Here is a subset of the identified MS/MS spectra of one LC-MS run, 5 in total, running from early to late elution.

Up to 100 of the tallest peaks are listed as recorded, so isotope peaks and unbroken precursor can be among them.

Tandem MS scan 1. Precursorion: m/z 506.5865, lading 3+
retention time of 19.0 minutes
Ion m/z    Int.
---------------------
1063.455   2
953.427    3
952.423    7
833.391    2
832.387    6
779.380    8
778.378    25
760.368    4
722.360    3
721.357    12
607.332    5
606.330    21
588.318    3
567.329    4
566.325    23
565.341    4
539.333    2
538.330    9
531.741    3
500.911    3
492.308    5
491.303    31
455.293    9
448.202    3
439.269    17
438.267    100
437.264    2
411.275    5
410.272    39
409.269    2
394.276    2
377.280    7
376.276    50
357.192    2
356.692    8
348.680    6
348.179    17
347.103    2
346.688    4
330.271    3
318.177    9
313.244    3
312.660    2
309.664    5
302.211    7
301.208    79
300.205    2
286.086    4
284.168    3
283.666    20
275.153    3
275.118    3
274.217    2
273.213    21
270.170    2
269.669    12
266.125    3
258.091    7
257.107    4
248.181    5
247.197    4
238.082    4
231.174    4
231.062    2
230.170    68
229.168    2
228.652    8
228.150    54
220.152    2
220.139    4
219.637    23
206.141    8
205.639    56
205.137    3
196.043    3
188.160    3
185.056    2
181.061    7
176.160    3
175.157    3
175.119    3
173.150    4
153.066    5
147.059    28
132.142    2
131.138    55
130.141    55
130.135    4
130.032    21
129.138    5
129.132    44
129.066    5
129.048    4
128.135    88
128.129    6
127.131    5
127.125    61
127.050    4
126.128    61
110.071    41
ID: [+229.1629]-AHQC[+71.0371]GDDDK[+229.1629]
Chance of being right: 90%
Alternatives: none close
Peak labels:
376.276 → y1
491.303 → y2
606.330 → y3
721.357 → y4
778.378 → y5
952.423 → y6
301.208 → b1
438.267 → b2
219.637 → b2++
566.325 → b3
283.666 → b3++
588.318 → y3-H2O
760.368 → y5-H2O
1063.455 → y7-NH3
531.741 → y7-H2O++
275.153 → b3-NH3++
448.202 → b6-NH3++
273.213 → a1
410.272 → a2
538.330 → a3
500.911 → p-NH3+++
231.062 → internal DD
266.125 → internal HQ
347.103 → internal C[+71.0371]GD
110.071 → Imm-H
230.170 → tag ion
126.128 → tag reporter
127.125 → tag reporter
127.131 → tag reporter
128.129 → tag reporter
128.135 → tag reporter
129.132 → tag reporter
129.138 → tag reporter
130.135 → tag reporter
130.141 → tag reporter
131.138 → tag reporter
132.142 → tag reporter isotope
220.139 → b2++ isotope
231.174 → tag ion isotope
274.217 → a1 isotope
284.168 → b3++ isotope
302.211 → b1 isotope
377.280 → y1 isotope
411.275 → a2 isotope
439.269 → b2 isotope
492.308 → y2 isotope
539.333 → a3 isotope
567.329 → b3 isotope
607.332 → y3 isotope
722.360 → y4 isotope
779.380 → y5 isotope
953.427 → y6 isotope

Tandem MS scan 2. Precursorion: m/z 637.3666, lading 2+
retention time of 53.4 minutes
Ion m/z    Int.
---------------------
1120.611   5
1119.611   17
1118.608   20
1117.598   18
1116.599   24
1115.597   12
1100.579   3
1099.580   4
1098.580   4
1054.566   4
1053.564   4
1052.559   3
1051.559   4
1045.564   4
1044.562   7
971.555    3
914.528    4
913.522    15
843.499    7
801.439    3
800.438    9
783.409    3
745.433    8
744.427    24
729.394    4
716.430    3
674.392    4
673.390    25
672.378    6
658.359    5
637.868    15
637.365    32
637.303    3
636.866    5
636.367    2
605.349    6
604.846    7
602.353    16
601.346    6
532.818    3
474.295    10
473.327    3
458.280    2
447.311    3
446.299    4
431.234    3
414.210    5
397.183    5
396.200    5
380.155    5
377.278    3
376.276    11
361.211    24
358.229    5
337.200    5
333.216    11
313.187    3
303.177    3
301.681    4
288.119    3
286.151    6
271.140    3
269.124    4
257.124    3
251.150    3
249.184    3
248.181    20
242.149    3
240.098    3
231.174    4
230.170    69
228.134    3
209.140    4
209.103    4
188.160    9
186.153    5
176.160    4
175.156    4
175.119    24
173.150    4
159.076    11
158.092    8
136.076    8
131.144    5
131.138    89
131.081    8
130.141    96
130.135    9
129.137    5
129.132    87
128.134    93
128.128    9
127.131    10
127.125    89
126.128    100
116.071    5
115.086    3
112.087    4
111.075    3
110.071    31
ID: [TMT6plex]-MIQAAVQQR
Chance of being right: 99%
Alternatives: none close
Precursor error: +0.9 ppm
Peak labels:
175.119 → y1
303.177 → y2
431.234 → y3
601.346 → y5
672.378 → y6
800.438 → y7
913.522 → y8
361.211 → b1
474.295 → b2
602.353 → b3
673.390 → b4
744.427 → b5
843.499 → b6
971.555 → b7
158.092 → y1-NH3
286.151 → y2-NH3
414.210 → y3-NH3
783.409 → y7-NH3
333.216 → a1
446.299 → a2
716.430 → a5
637.365 → p++
242.149 → internal AAV
271.140 → internal QAA
313.187 → internal IQA
112.087 → Imm-R-NH3
230.170 → tag ion
126.128 → tag reporter
127.125 → tag reporter
127.131 → tag reporter
128.128 → tag reporter
128.134 → tag reporter
129.132 → tag reporter
129.137 → tag reporter
130.135 → tag reporter
130.141 → tag reporter
131.138 → tag reporter
131.144 → tag reporter
231.174 → tag ion isotope
637.868 → p++ isotope
674.392 → b4 isotope
745.433 → b5 isotope
801.439 → y7 isotope
914.528 → y8 isotope

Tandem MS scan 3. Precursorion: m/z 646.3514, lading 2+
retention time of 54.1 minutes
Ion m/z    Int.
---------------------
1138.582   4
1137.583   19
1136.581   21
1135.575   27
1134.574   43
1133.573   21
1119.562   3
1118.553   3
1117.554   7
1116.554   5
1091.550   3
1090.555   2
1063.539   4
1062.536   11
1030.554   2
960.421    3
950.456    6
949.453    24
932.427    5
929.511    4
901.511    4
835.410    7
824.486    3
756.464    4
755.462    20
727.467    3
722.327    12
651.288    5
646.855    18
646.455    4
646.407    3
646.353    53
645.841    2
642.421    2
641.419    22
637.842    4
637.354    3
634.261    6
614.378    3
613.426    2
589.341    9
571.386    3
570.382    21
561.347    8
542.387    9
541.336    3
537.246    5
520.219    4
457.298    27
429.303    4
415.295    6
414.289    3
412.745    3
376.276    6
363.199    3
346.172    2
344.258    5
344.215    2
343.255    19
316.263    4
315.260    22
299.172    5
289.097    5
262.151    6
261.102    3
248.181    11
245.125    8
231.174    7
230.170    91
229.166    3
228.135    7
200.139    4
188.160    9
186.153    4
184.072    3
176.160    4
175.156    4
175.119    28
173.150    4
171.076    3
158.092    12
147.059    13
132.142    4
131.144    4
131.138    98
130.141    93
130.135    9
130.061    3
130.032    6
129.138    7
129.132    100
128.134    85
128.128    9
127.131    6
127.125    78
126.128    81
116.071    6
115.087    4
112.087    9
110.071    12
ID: [+229.1629]-INLANC[+71.0371]TSR
Chance of being right: 90%
Alternatives: none close
Peak labels:
175.119 → y1
262.151 → y2
363.199 → y3
537.246 → y4
651.288 → y5
722.327 → y6
835.410 → y7
949.453 → y8
343.255 → b1
457.298 → b2
570.382 → b3
641.419 → b4
755.462 → b5
929.511 → b6
1030.554 → b7
158.092 → y1-NH3
245.125 → y2-NH3
346.172 → y3-NH3
520.219 → y4-NH3
634.261 → y5-NH3
932.427 → y8-NH3
315.260 → a1
429.303 → a2
542.387 → a3
613.426 → a4
727.467 → a5
901.511 → a6
637.354 → p-H2O++
637.842 → p-NH3++
646.353 → p++
200.139 → internal NL-CO
228.135 → internal NL
261.102 → internal NC[+71.0371]-CO
289.097 → internal NC[+71.0371]
299.172 → internal NLA
112.087 → Imm-R-NH3
230.170 → tag ion
126.128 → tag reporter
127.125 → tag reporter
127.131 → tag reporter
128.128 → tag reporter
128.134 → tag reporter
129.132 → tag reporter
129.138 → tag reporter
130.135 → tag reporter
130.141 → tag reporter
131.138 → tag reporter
131.144 → tag reporter
132.142 → tag reporter isotope
231.174 → tag ion isotope
316.263 → a1 isotope
344.258 → b1 isotope
571.386 → b3 isotope
642.421 → b4 isotope
646.855 → p++ isotope
756.464 → b5 isotope
950.456 → y8 isotope

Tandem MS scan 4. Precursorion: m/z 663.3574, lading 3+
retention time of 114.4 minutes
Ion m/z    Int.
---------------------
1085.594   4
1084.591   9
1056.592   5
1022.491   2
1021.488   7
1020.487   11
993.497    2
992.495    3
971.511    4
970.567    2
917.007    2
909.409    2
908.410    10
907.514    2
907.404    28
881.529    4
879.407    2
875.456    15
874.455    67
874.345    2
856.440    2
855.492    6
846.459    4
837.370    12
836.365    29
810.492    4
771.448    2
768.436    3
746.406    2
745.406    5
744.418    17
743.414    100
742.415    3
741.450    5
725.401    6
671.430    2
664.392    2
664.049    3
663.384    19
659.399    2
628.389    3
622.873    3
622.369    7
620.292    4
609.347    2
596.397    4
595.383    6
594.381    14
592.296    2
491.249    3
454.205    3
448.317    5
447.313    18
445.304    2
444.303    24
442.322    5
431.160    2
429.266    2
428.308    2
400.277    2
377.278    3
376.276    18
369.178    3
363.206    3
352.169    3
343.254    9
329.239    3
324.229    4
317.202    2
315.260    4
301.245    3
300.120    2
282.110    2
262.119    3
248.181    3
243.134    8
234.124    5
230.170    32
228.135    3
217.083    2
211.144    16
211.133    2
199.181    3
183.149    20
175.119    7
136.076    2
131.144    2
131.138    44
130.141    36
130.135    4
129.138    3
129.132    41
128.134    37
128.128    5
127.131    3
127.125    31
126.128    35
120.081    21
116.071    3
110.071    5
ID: [+229.1629]-SC[+71.0371]ETDALINFFAK[+229.1629]
Chance of being right: 90%
Alternatives: none close
Peak labels:
376.276 → y1
447.313 → y2
594.381 → y3
741.450 → y4
855.492 → y5
317.202 → b1
491.249 → b2
620.292 → b3
836.365 → b5
907.404 → b6
1020.487 → b7
592.296 → a3
879.407 → a6
992.495 → a7
120.081 → Imm-F
230.170 → tag ion
126.128 → tag reporter
127.125 → tag reporter
127.131 → tag reporter
128.128 → tag reporter
128.134 → tag reporter
129.132 → tag reporter
129.138 → tag reporter
130.135 → tag reporter
130.141 → tag reporter
131.138 → tag reporter
131.144 → tag reporter
377.278 → y1 isotope
448.317 → y2 isotope
595.383 → y3 isotope
837.370 → b5 isotope
908.410 → b6 isotope
909.409 → b6 2nd isotope
993.497 → a7 isotope
1021.488 → b7 isotope
1022.491 → b7 2nd isotope

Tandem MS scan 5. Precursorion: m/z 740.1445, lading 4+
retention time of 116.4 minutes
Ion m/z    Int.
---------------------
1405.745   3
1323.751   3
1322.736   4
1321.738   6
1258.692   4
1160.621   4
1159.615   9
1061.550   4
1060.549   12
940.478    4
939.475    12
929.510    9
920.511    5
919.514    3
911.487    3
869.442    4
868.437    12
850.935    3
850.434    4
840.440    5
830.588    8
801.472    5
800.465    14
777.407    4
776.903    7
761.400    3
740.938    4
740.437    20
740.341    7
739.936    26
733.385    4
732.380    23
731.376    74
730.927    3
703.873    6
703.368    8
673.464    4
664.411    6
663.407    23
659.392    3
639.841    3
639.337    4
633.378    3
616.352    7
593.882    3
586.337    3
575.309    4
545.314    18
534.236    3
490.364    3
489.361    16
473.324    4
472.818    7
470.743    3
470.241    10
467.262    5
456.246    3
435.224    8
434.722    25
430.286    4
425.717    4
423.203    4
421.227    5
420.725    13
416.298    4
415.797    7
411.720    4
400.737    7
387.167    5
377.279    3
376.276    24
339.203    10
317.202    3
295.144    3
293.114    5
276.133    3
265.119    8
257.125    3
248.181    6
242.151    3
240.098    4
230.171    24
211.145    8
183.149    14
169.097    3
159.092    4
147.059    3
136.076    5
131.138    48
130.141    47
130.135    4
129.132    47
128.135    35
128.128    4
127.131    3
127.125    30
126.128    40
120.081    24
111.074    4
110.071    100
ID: [+229.1629]-SLDADHAPLQQFFVVMEHC[+71.0371]LK[+229.1629]
Chance of being right: 90%
Alternatives: none close
Peak labels:
376.276 → y1
489.361 → y2
663.407 → y3
800.465 → y4
400.737 → y4++
929.510 → y5
1060.549 → y6
1159.615 → y7
1258.692 → y8
317.202 → b1
430.286 → b2
545.314 → b3
616.352 → b4
731.376 → b5
868.437 → b6
434.722 → b6++
939.475 → b7
470.241 → b7++
575.309 → b9++
639.337 → b10++
703.368 → b11++
776.903 → b12++
850.434 → b13++
425.717 → b6-H2O++
840.440 → a6
169.097 → internal AP
183.149 → internal PL-CO
211.145 → internal PL
242.151 → internal LQ
257.125 → internal QQ
276.133 → internal QF
295.144 → internal FF
339.203 → internal PLQ
423.203 → internal QFF
467.262 → internal PLQQ
761.400 → internal PLQQFF
110.071 → Imm-H
120.081 → Imm-F
230.171 → tag ion
126.128 → tag reporter
127.125 → tag reporter
127.131 → tag reporter
128.128 → tag reporter
128.135 → tag reporter
129.132 → tag reporter
130.135 → tag reporter
130.141 → tag reporter
131.138 → tag reporter
111.074 → Imm-H isotope
377.279 → y1 isotope
435.224 → b6++ isotope
470.743 → b7++ isotope
490.364 → y2 isotope
639.841 → b10++ isotope
664.411 → y3 isotope
703.873 → b11++ isotope
732.380 → b5 isotope
733.385 → b5 2nd isotope
777.407 → b12++ isotope
801.472 → y4 isotope
850.935 → b13++ isotope
869.442 → b6 isotope
940.478 → b7 isotope
1061.550 → y6 isotope
1160.621 → y7 isotope

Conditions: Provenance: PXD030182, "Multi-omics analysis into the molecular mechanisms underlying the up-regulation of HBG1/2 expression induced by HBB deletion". The sample is from Homo sapiens. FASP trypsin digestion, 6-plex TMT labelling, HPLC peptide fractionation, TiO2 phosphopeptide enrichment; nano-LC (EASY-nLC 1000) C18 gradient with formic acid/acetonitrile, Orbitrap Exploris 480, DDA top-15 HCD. Sample details: strain: HUDEP2; material: cells; mixed conditions: wild type and HBB knockout. Digestion was done with trypsin. Ion dissociation was performed by HCD.